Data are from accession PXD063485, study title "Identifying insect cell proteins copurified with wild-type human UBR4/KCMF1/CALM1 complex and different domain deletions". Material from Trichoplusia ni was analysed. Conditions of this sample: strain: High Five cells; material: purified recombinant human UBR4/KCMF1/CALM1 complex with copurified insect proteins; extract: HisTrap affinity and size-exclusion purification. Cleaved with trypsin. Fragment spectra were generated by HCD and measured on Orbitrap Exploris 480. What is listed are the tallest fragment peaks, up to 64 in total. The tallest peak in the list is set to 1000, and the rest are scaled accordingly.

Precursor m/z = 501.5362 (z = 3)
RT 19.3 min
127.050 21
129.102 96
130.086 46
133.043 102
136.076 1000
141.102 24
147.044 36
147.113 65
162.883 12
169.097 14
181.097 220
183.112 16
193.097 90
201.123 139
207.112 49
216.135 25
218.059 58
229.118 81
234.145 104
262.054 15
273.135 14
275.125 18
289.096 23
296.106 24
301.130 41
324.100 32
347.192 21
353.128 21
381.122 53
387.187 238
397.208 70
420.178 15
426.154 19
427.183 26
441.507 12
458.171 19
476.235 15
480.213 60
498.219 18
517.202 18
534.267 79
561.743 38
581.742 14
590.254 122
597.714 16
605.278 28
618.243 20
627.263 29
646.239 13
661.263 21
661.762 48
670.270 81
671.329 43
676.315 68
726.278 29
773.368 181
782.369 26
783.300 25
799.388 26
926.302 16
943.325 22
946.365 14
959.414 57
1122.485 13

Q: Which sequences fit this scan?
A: {"YC[+57.0215]GYC[+57.0215]QHHYSK": 0.99}

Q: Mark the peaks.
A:
- 129.10: y1-H2O
- 130.09: y1-NH3
- 133.04: imm C(cam)
- 136.08: imm Y
- 147.11: y1
- 216.14: y2-H2O
- 218.06: internal C[+57.0215]G
- 234.15: y2
- 273.14: internal HY-CO
- 275.13: internal HH
- 289.10: internal C[+57.0215]Q
- 296.11: a2
- 301.13: internal HY
- 324.10: b2
- 353.13: a3
- 381.12: b3
- 397.21: y3
- 426.15: internal C[+57.0215]QH
- 480.21: y7 2+
- 534.27: y4
- 561.74: y8 2+
- 581.74: y9-NH3 2+
- 590.25: y9 2+
- 661.26: y10-H2O 2+
- 661.76: y10-NH3 2+
- 670.27: y10 2+
- 671.33: y5
- 799.39: y6
- 959.41: y7
- 1122.49: y8

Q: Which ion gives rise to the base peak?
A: At m/z 136.076 the ion is imm Y, which denotes the immonium ion of tyrosine.

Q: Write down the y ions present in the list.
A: y1, y2, y3, y4, y5, y6, y7, y8, y9 and y10.